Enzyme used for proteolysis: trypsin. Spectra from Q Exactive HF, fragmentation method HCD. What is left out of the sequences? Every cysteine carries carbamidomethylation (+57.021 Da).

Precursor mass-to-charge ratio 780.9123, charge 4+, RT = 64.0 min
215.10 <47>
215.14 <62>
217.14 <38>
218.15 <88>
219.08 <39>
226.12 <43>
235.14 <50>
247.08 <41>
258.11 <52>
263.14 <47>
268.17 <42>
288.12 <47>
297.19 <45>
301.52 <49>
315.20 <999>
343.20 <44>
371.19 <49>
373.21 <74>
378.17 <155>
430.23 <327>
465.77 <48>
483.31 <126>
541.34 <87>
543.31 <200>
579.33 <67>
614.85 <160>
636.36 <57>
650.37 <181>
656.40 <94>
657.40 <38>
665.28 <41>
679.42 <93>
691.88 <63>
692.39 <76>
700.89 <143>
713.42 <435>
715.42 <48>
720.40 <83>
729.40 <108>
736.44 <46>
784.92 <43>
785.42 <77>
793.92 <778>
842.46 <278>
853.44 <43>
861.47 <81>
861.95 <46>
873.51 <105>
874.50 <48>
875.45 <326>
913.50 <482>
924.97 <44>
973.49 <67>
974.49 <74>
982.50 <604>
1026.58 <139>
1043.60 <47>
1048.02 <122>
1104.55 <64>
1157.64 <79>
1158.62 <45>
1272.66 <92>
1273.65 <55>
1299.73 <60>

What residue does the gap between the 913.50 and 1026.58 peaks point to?
Between the peaks lies a gap of 113.08, matching leucine or isoleucine (L/I), for which the residue mass is 113.08.

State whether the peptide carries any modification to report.
No reportable modification.

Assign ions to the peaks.
218.15 -> y2 +AK | 315.20 -> y3 +P | 430.23 -> y4 +D | 543.31 -> y5 +I | 656.40 -> y6 +I | 713.42 -> y7 +G | 842.46 -> y8 +E | 913.50 -> y9 +A | 1026.58 -> y10 +I | 1272.66 -> y12 +DM | 483.31 -> b4 | 679.42 -> b6 +PV | 736.44 -> b7 +G | 873.51 -> b8 +H | 465.77 -> b9++ +G | 1043.60 -> b10 +L | 579.33 -> b11++ +N | 614.85 -> b12++ +A | 1299.73 -> b13 +A | 650.37 -> b13++ | 700.89 -> b14++ +T | 729.40 -> b15++ +G | 793.92 -> b16++ +E | 875.45 -> b17++ +Y | 982.50 -> b19++ +VD | 1048.02 -> b20++ +M | 297.19 -> y3-H2O | 691.88 -> b14-H2O++ | 720.40 -> b15-H2O++ | 784.92 -> b16-H2O++ | 785.42 -> b16-NH3++ | 973.49 -> b19-H2O++ | 215.10 -> internal VD | 219.08 -> internal DM-CO | 235.14 -> internal YV-CO | 247.08 -> internal DM | 258.11 -> internal AEG | 263.14 -> internal YV | 288.12 -> internal TGE | 371.19 -> internal IAEG | 378.17 -> internal YVD

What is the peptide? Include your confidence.
VRNLPVGHGLNAATGEYVDMIAEGIIDPAK (99%)

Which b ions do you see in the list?
b4, b6, b7, b8, b9, b10, b11, b12, b13, b14, b15, b16, b17, b19 and b20.

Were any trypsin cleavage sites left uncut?
No cut occurred after R2, so the count is 1.